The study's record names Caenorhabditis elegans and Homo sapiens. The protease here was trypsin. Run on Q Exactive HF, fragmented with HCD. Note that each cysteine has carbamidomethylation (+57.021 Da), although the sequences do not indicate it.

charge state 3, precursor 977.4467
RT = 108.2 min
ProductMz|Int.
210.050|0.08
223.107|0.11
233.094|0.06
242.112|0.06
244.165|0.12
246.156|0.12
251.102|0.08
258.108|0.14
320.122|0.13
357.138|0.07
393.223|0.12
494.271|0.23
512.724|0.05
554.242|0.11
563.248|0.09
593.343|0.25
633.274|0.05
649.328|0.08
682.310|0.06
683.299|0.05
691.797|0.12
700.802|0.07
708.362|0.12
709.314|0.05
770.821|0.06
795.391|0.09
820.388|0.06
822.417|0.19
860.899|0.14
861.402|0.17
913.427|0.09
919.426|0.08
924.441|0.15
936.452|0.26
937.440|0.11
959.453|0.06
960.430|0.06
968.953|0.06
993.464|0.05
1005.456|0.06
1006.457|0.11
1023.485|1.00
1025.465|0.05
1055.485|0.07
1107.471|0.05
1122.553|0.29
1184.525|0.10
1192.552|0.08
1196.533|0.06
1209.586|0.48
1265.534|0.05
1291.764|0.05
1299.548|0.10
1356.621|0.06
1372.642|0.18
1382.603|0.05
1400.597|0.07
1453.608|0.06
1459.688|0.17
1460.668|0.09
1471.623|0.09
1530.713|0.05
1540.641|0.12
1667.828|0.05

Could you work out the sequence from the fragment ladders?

A neutral mass of 2929.318 Da follows from the precursor at m/z 977.4467 with charge 3+.

The y series is read from the C-terminus and starts from water plus a proton (19.018):
y2 246.156: +227.138 = a gap that fits A + R, or L/I + N, or Q + V (order open)
y3 393.223: +147.067 = F
y4 494.271: +101.048 = T
y5 593.343: +99.072 = V
y6 708.362: +115.019 = D
y7 822.417: +114.055 = N
y8 936.452: +114.035 = N
y9 1023.485: +87.033 = S
y10 1122.553: +99.068 = V
y11 1209.586: +87.033 = S
y12 1372.642: +163.056 = Y
y13 1459.688: +87.046 = S
y14 1530.713: +71.025 = A
From the end of the y ladder to the whole peptide (MH+): 1399.61 = an unresolved gap

Stepping through the b ions from the N-terminus, beginning from a proton (1.007):
b(n) 682.310: +681.303 = an unresolved gap
b(n) 795.391: +113.081 = L/I
b(n) 924.441: +129.050 = E
b(n) 1055.485: +131.044 = M
b(n) 1184.525: +129.040 = E
b(n) 1299.548: +115.023 = D
b(n) 1400.597: +101.049 = T
b(n) 1471.623: +71.026 = A

Reading, N- to C-terminus: {681.303}LEMEDTASYSVSNNDVTF{227.138} (unresolved stretches are given as masses). L = Leu or Ile.

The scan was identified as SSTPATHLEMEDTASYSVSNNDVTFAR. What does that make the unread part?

SSTPATH accounts for the 681.303 gap (calc. 681.308).
AR accounts for the 227.138 gap (calc. 227.138).
Calculated mass 2929.304 Da; observed 2929.318 Da.

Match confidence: 99%
Fragment ions: 223.107 int SY-CO, 246.156 y2, 251.102 int SY, 258.108 b3-H2O, 393.223 y3, 494.271 y4, 593.343 y5, 649.328 int PATHLE, 682.310 b7, 691.797 b13-H2O++, 700.802 b13++, 708.362 y6, 795.391 b8, 822.417 y7, 919.426 y8-NH3, 924.441 b9, 936.452 y8, 1006.457 y9-NH3, 1023.485 y9, 1055.485 b10, 1122.553 y10, 1184.525 b11, 1192.552 y11-NH3, 1209.586 y11, 1299.548 b12, 1372.642 y12, 1382.603 b13-H2O, 1400.597 b13, 1453.608 b14-H2O, 1459.688 y13, 1471.623 b14, 1530.713 y14, 1540.641 b15-H2O